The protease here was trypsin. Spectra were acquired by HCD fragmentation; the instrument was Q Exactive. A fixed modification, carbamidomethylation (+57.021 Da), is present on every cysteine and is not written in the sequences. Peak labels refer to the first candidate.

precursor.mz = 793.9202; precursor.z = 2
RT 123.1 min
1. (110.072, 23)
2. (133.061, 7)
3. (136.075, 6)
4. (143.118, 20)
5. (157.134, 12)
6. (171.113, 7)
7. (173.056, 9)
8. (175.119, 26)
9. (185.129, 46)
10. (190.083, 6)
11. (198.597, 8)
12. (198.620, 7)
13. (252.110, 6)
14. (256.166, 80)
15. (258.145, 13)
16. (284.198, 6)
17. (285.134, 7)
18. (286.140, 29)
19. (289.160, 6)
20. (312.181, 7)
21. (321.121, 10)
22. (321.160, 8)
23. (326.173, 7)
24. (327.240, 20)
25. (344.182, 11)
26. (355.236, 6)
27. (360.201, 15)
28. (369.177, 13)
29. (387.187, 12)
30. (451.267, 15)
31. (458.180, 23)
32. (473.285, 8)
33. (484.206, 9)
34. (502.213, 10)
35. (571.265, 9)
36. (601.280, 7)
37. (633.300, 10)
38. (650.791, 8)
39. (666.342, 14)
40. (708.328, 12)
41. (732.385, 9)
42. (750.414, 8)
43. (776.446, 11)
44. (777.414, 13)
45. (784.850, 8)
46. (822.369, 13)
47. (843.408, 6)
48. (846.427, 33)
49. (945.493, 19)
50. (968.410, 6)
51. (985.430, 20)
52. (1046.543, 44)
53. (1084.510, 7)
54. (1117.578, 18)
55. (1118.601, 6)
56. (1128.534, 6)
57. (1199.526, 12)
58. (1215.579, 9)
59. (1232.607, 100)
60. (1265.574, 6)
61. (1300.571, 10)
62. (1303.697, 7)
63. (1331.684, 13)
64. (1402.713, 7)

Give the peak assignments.
y1 at 175.119; y2 at 289.160; y3 at 360.201; y4 at 473.285; y6 at 732.385; y7 at 846.427; y8 at 945.493; y9 at 1046.543; y10 at 1117.578; y11 at 1232.607; y12 at 1331.684; y12^2 at 666.342; y13 at 1402.713; b2 at 185.129; b3 at 256.166; b4 at 355.236; y11-NH3 at 1215.579; a2 at 157.134; a4 at 327.240; AV-CO internal at 143.118; AV internal at 171.113; AVD internal at 286.140; VDAT internal at 387.187

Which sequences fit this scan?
{"LAAVDATVNQMLANR": "99%"}

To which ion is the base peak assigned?
m/z 1232.607 is assigned as y11, that is, the last 11 residues (DATVNQMLANR), charge 1+.

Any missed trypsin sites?
Missed cleavages: none.

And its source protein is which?
Protein disulfide-isomerase A6 (PDIA6, A0A8V0XGH4, Gallus gallus), residues 223 to 237 (other genes whose proteins hold it: 1).

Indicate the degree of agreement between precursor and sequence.
Theory gives m/z 793.9196; the error is then +0.8 ppm.